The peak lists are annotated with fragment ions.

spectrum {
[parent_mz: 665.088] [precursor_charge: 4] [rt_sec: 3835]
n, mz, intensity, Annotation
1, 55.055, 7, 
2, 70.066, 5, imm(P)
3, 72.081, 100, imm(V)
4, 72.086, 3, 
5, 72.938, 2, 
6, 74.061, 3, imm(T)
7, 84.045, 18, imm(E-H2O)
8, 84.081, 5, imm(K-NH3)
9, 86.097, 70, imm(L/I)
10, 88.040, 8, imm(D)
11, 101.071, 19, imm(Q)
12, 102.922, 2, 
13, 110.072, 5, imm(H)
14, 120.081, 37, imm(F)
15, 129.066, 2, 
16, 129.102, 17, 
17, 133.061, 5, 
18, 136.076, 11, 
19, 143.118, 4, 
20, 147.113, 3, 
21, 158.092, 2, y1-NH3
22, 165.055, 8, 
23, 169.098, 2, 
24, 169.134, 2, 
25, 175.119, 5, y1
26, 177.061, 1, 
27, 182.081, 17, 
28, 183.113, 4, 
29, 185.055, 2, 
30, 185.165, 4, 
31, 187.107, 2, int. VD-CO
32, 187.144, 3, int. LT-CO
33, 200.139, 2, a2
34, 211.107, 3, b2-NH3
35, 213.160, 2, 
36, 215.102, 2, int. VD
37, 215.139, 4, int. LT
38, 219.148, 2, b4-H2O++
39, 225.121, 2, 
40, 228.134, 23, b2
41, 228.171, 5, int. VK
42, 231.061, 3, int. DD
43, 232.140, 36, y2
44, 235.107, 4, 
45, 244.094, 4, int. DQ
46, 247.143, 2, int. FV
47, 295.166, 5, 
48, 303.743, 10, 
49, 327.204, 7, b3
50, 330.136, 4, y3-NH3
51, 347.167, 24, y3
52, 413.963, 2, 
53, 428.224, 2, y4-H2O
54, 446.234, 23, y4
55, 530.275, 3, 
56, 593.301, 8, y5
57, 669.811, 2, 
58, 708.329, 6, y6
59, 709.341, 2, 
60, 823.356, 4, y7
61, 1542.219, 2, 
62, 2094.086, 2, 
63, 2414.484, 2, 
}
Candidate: LNVKPLM(ox)SHELTLDQVDDFVN(deam)GR (confidence 90%)
PTMs: oxidation on M7 and deamidation on N21; Formula: C115H185N31O39S; Matched intensity: 77%; Cleavages seen: 9 of 22; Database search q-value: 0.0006; Neutral mass: 2656.323 Da; Stretches of unproven order: L1-N2, K4-V16

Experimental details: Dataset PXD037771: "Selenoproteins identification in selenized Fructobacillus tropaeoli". This one is from Fructobacillus tropaeoli. Conditions of this sample: strain: CRL 2034; material: cell-free extract; medium: MRSf; time: 24 h growth; extract: size-exclusion chromatography selenium peak fraction, trypsin digest. Cleaved with trypsin. Fragmentation was carried out by HCD, with Q Exactive HF as the instrument.